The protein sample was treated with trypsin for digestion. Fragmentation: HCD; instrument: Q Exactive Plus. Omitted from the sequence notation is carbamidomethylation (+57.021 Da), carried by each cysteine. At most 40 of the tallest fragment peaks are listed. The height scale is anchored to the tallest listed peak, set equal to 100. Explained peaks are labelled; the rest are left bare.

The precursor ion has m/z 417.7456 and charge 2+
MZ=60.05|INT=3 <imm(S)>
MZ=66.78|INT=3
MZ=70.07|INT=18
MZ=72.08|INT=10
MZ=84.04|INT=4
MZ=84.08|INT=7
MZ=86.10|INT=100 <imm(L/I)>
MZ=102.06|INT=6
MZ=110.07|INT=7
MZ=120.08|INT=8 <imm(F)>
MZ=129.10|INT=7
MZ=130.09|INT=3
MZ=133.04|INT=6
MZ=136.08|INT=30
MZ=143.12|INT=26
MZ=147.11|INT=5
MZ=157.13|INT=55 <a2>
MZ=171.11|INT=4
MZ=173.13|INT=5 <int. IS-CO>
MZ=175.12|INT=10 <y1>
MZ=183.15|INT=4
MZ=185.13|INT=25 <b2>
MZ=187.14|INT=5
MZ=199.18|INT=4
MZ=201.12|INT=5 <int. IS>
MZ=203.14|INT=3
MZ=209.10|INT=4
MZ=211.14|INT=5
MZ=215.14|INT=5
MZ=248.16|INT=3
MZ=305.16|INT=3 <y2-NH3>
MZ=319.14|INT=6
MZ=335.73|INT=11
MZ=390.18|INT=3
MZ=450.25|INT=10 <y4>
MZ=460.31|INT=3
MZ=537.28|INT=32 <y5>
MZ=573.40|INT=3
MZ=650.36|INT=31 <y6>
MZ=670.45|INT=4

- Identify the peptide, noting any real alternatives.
  #1 AIISGAFR: 0.98

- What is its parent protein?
  Ribosomal protein L13a (GL50803_0011247, A8BU75, Giardia intestinalis), residues 38 to 45.

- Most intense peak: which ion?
  What appears at m/z 86.10 is imm(L/I), namely the immonium ion of leucine or isoleucine.

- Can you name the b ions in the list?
  b2.